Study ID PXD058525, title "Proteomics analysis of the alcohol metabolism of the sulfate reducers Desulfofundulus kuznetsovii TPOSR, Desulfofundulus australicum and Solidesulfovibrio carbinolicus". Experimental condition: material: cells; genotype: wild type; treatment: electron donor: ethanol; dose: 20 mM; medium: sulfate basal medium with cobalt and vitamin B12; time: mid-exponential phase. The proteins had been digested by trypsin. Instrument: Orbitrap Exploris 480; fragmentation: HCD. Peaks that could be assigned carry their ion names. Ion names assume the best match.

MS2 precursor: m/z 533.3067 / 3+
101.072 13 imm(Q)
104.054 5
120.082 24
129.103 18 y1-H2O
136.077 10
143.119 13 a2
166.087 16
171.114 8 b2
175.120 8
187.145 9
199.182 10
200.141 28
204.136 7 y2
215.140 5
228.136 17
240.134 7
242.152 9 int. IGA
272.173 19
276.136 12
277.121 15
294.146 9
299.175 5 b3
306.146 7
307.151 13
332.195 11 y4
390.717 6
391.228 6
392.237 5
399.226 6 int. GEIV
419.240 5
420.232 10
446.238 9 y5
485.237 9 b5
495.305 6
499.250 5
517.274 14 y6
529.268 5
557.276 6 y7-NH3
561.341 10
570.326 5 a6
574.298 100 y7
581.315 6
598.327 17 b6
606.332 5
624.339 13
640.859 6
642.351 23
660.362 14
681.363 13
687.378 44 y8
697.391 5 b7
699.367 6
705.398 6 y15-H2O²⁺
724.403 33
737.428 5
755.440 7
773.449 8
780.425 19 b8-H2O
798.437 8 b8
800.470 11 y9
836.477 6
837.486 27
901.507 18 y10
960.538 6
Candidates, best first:
1. VAQGEIVTLIGANGAGK	99%
Mods: none; Precursor error: +9.2 ppm; Matched intensity: 44%; Bond coverage: 12 of 16; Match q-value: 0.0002; Precursor neutral mass: 1596.898 Da